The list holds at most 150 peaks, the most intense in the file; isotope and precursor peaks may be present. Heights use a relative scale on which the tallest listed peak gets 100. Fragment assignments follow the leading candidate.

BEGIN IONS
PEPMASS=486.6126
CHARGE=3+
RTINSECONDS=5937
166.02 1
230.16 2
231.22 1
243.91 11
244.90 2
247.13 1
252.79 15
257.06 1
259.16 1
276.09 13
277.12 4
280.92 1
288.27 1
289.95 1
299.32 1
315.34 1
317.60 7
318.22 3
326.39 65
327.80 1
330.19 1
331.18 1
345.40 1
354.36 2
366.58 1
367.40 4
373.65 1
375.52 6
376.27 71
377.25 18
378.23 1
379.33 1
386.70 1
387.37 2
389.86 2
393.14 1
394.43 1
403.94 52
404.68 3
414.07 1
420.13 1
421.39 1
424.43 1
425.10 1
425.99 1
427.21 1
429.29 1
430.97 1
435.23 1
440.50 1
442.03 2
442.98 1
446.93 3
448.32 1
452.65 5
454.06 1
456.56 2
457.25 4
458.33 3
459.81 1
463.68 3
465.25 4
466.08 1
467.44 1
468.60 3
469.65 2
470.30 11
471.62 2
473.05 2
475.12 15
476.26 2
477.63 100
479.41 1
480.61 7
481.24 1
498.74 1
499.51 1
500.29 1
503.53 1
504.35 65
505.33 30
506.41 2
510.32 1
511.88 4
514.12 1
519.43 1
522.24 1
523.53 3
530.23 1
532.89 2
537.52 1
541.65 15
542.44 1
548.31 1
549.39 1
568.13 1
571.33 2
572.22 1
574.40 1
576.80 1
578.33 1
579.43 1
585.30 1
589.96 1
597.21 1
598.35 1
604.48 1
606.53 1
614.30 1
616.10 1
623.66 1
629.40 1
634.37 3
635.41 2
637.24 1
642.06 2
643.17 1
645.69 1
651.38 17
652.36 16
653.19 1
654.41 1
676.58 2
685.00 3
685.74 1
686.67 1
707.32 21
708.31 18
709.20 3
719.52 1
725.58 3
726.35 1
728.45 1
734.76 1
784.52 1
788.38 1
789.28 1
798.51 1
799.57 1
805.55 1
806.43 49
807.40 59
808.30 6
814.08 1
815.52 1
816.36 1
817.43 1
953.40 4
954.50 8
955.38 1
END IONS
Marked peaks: 477.63 -> b5 2+, 376.27 -> y1, 326.39 -> b3 2+ or y3 2+, 504.35 -> y2, 807.40 -> y4 or b4, 403.94 -> b4 2+ or y4 2+, 651.38 -> y3 or b3, 541.65 -> y6 2+ or b6 2+, 252.79 -> y2 2+, 954.50 -> b5, 955.38 -> b5 iso1
Proposed sequence: [TMT6plex]-FHHRM[Oxidation]QK[TMT6plex] (confidence 0.55) or another sequence or form (confidence 0.45)
Observed mass: 1456.816 Da

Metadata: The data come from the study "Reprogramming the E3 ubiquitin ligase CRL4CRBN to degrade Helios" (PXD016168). The sample under study is from Homo sapiens. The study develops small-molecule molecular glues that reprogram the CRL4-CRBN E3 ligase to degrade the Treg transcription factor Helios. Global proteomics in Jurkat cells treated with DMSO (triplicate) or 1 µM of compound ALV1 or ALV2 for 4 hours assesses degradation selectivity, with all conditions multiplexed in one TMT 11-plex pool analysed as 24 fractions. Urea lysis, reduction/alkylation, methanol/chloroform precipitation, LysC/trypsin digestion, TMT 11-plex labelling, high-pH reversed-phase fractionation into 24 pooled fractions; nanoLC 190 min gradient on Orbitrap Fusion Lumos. The protease used was trypsin. Spectra were acquired by CID fragmentation; the instrument was Orbitrap Fusion Lumos. Fragments were measured at unit resolution, so match them within 0.5 m/z.